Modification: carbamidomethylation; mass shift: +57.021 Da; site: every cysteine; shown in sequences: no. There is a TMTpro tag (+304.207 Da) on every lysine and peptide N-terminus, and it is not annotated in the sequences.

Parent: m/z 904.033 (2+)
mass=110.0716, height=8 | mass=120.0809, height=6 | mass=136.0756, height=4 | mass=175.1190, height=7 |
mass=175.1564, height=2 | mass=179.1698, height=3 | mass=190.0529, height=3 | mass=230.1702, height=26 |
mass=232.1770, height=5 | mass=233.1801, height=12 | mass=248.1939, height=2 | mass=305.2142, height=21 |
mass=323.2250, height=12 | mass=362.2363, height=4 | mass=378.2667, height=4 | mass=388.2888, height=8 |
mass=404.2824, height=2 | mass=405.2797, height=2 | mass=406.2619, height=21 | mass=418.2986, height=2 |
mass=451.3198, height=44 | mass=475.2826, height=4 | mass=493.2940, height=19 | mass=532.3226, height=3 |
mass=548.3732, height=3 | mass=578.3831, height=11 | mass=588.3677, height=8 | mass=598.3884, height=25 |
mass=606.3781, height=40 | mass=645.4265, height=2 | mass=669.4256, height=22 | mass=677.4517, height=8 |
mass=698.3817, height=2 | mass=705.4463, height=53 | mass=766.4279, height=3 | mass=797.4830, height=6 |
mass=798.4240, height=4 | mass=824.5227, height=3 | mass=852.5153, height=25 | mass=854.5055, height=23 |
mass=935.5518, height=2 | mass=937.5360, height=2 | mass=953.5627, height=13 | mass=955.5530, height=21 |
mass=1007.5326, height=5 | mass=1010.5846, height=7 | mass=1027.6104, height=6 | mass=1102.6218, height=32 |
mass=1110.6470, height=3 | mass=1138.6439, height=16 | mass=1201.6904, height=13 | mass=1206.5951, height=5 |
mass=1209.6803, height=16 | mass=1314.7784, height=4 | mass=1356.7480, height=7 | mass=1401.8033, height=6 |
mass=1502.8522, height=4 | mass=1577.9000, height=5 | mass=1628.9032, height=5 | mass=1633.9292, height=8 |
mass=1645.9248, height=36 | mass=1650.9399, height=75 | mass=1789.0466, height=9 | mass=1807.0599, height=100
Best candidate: TSLVFTGQAFK - very strong, 99%
Modified residues: only the fixed ones; Monoisotopic mass: 1806.0537 Da; Matched intensity: 68%; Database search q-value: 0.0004; Protein's organism: Python bivittatus; Neutral mass: 1806.051 Da; Residues the ladder does not order: none
Peaks accounted for:
mass=110.0716, height=8 <?> | mass=120.0809, height=6 <immonium F> | mass=136.0756, height=4 <?> | mass=175.1190, height=7 <?> |
mass=175.1564, height=2 <?> | mass=179.1698, height=3 <?> | mass=190.0529, height=3 <?> | mass=230.1702, height=26 <?> |
mass=232.1770, height=5 <?> | mass=233.1801, height=12 <?> | mass=248.1939, height=2 <?> | mass=305.2142, height=21 <cleaved tag> |
mass=323.2250, height=12 <?> | mass=362.2363, height=4 <?> | mass=378.2667, height=4 <a1> | mass=388.2888, height=8 <?> |
mass=404.2824, height=2 <?> | mass=405.2797, height=2 <?> | mass=406.2619, height=21 <b1> | mass=418.2986, height=2 <?> |
mass=451.3198, height=44 <y1> | mass=475.2826, height=4 <b2-H2O> | mass=493.2940, height=19 <b2> | mass=532.3226, height=3 <?> |
mass=548.3732, height=3 <?> | mass=578.3831, height=11 <a3> | mass=588.3677, height=8 <b3-H2O> | mass=598.3884, height=25 <y2> |
mass=606.3781, height=40 <b3> | mass=645.4265, height=2 <?> | mass=669.4256, height=22 <y3> | mass=677.4517, height=8 <a4> |
mass=698.3817, height=2 <?> | mass=705.4463, height=53 <b4> | mass=766.4279, height=3 <?> | mass=797.4830, height=6 <y4> |
mass=798.4240, height=4 <?> | mass=824.5227, height=3 <a5> | mass=852.5153, height=25 <b5> | mass=854.5055, height=23 <y5> |
mass=935.5518, height=2 <b6-H2O> | mass=937.5360, height=2 <y6-H2O> | mass=953.5627, height=13 <b6> | mass=955.5530, height=21 <y6> |
mass=1007.5326, height=5 <?> | mass=1010.5846, height=7 <b7> | mass=1027.6104, height=6 <?> | mass=1102.6218, height=32 <y7> |
mass=1110.6470, height=3 <a8> | mass=1138.6439, height=16 <b8> | mass=1201.6904, height=13 <y8> | mass=1206.5951, height=5 <?> |
mass=1209.6803, height=16 <b9> | mass=1314.7784, height=4 <y9> | mass=1356.7480, height=7 <b10> | mass=1401.8033, height=6 <y10> |
mass=1502.8522, height=4 <?> | mass=1577.9000, height=5 <?> | mass=1628.9032, height=5 <?> | mass=1633.9292, height=8 <?> |
mass=1645.9248, height=36 <?> | mass=1650.9399, height=75 <?> | mass=1789.0466, height=9 <?> | mass=1807.0599, height=100 <p>

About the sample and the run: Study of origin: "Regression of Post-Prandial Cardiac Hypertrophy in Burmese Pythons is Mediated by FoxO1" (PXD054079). Source organism: Python bivittatus. Conditions of this sample: material: heart ventricle tissue; mixed: pooled feeding timepoints (TMT multiplex). Protein digestion was performed with trypsin. Data acquired on Q Exactive HF-X. Where isotope peaks gave a fragment's charge, it was converted to its singly charged m/z.